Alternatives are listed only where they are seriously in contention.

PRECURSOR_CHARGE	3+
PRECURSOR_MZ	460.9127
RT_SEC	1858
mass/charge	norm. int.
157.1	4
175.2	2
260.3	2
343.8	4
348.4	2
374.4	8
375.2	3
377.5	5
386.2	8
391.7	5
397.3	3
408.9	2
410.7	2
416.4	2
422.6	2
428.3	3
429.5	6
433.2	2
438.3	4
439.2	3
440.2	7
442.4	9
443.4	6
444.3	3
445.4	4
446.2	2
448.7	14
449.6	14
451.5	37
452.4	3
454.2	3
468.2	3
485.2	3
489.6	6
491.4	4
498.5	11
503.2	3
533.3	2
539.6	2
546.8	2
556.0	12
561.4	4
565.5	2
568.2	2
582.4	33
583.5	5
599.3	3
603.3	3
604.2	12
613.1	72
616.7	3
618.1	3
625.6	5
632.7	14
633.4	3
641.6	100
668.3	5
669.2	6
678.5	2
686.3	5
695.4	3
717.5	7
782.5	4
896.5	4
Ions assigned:
| m/z | ion |
|---|---|
| 157.1 | b2 |
| 260.3 | y2 |
| 348.4 | y6^2 |
| 386.2 | b4 |
| 397.3 | y3 |
| 448.7 | y8^2 |
| 485.2 | b5 |
| 498.5 | y9^2 |
| 556.0 | y10^2 |
| 582.4 | y5 |
| 583.5 | y5 isotope |
| 599.3 | b6 |
| 604.2 | y11-H2O^2 or y11-NH3^2 |
| 613.1 | y11^2 |
| 632.7 | y12-H2O^2 or y12-NH3^2 |
| 641.6 | y12^2 |
| 686.3 | b7 |
| 695.4 | y6 |
| 782.5 | y7 |
First choice: VGNDVNSINAHLK (near certain, 99%)
PTMs: none
Elemental formula: C58H97N19O20
Monoisotopic mass: 1379.7157 Da
Precursor mass error: +0.4 ppm
Bonds covered: 10 of 12
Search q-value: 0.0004
Residues whose order the peaks leave open: N9-A10, L12-K13

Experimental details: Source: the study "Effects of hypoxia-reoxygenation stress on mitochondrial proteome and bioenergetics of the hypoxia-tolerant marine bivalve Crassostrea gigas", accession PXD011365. Biological source: Magallana gigas. The digestion used trypsin. Fragmentation used: CID. Fragment tolerance: 0.5 m/z.